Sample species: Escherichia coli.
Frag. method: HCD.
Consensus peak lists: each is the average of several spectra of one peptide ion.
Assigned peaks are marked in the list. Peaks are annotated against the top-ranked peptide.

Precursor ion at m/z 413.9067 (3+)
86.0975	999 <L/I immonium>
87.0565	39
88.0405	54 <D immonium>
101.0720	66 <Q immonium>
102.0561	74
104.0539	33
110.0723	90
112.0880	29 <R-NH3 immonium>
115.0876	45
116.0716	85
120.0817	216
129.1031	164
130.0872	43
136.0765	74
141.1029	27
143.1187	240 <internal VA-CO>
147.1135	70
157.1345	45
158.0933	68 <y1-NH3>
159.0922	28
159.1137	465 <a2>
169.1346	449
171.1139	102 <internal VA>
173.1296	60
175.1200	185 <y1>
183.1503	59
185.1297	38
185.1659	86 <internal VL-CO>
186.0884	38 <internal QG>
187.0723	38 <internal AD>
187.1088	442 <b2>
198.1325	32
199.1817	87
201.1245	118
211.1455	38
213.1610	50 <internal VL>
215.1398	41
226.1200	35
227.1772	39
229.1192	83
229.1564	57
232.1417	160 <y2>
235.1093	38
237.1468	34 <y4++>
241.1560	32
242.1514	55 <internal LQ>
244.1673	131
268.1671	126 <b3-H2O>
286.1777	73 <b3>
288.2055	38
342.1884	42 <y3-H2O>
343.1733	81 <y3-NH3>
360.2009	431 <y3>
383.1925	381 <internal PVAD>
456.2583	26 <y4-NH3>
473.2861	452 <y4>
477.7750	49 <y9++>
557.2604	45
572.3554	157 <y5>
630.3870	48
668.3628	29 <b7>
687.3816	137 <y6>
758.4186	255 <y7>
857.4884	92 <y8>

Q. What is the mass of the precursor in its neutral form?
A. It comes to 1238.698 Da, via (m/z − 1.00728) × 3.

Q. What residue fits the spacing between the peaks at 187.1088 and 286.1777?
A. Peak-to-peak difference 99.0689; matches valine (V), residue mass 99.0684.

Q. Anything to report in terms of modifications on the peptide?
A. Nope.

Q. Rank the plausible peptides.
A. SVVPVADVLQGR - 99%

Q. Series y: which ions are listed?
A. y1, y2, y3, y4, y5, y6, y7, y8 and y9.

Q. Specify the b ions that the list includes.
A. b2, b3 and b7.